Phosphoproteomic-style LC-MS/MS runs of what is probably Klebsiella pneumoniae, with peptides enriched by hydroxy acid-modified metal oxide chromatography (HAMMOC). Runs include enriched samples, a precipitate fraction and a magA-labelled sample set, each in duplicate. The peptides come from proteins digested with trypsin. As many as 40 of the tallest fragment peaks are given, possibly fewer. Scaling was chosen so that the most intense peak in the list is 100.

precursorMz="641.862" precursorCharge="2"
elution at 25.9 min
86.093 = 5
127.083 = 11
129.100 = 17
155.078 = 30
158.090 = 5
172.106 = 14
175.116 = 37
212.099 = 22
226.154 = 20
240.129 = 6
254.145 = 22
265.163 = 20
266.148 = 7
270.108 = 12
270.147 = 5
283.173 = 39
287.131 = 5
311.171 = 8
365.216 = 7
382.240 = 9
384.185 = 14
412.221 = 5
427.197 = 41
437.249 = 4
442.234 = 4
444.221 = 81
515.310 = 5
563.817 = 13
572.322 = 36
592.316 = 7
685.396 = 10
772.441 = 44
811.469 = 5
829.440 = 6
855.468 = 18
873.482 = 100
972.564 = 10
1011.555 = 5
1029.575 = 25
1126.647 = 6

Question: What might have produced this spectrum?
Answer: VGPGVTSLKPGDR
Confidence in the match: 0.99

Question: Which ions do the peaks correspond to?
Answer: 873.482 y8, 444.221 y4, 772.441 y7, 427.197 y4-17, 283.173 a4, 175.116 y1, 572.322 y5, 1029.575 y10, 254.145 b3, 226.154 a3, 855.468 y8-18, 129.100 a2, 563.817 y11^2, 270.108 PGD internal, 685.396 y6, 972.564 y9, 311.171 b4, 592.316 y12^2, 1126.647 y11, 158.090 y1-17, 1011.555 y10-18, 437.249 y8^2, 442.234 PGVTS internal

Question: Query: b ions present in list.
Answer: b3 and b4.

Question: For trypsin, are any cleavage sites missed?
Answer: No missed sites.